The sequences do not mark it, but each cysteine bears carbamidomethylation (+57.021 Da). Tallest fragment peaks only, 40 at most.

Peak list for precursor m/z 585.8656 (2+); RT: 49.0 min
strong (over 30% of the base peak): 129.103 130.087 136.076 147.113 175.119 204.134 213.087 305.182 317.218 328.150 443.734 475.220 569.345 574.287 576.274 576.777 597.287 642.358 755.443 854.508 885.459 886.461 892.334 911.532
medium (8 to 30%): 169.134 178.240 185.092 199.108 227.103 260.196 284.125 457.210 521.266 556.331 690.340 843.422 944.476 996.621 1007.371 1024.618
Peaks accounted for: [(129.103, "y(1)-H2O+"), (130.087, "y(1)-NH3+"), (147.113, "y(1)+"), (260.196, "y(2)+"), (317.218, "y(3)+"), (642.358, "b(6)+"), (755.443, "b(7)+"), (854.508, "b(8)+"), (911.532, "b(9)+"), (996.621, "a(10)+"), (1024.618, "b(10)+")]
ID: RSDAVLLVGLK
Estimated confidence: 0.99
Precursor error: +2.9 ppm; Share of listed intensity explained: 33%; Backbone bonds with an ion: 5 of 10; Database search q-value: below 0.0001; Precursor neutral mass: 1169.717 Da

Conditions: This one is from Moorella thermoacetica ATCC 39073. The sample: strain: ATCC 39073. The proteins were cleaved with trypsin. Note that the data were acquired on Orbitrap Fusion Lumos with HCD fragmentation.